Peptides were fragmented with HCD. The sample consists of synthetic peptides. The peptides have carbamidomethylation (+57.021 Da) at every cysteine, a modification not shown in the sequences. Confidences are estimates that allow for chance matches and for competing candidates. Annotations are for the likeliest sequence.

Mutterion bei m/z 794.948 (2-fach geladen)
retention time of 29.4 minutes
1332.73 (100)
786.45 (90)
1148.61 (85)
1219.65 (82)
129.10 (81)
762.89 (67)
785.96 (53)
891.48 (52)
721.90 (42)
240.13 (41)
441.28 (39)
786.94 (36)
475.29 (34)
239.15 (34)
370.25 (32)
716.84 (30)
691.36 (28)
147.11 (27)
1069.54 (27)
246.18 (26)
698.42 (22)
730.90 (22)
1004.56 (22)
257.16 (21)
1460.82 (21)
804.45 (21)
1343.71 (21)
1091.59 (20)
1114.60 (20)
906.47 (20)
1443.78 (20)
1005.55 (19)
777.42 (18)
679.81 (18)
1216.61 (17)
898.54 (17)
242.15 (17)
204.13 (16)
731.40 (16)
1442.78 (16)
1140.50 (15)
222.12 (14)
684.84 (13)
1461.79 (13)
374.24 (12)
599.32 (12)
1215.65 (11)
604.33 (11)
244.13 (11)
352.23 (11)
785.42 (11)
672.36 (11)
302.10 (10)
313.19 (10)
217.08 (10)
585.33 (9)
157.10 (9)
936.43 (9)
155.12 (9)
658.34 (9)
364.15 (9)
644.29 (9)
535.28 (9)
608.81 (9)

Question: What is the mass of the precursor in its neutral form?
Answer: By the relation M = (m/z − 1.00728) × 2, M is 1587.881 Da.

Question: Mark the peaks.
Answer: {"129.10": "y1-H2O", "147.11": "y1", "217.08": "int. SE", "239.15": "b2-H2O", "240.13": "b2-NH3", "242.15": "int. QL", "246.18": "y2", "257.16": "b2", "313.19": "int. QLA", "352.23": "b3-H2O", "370.25": "b3", "374.24": "y3", "441.28": "b4", "475.29": "y4", "585.33": "b6", "599.32": "b12-H2O++", "604.33": "y5", "672.36": "b13++", "691.36": "y6", "698.42": "b7", "721.90": "b14++", "730.90": "y14++", "786.45": "p-NH3++", "804.45": "y7", "891.48": "y8", "898.54": "b9", "1004.56": "y9", "1091.59": "y10", "1114.60": "b11", "1148.61": "y11", "1215.65": "b12", "1219.65": "y12", "1332.73": "y13", "1343.71": "b13", "1442.78": "b14", "1443.78": "y14-NH3"}

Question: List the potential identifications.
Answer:
1. KQLAGSLSLSETQVK [0.99]

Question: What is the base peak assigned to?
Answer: The signal at m/z 1332.73 is annotated y13: the last 13 residues (LAGSLSLSETQVK), charge 1+.

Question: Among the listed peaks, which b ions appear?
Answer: b2, b3, b4, b6, b7, b9, b11, b12, b13 and b14.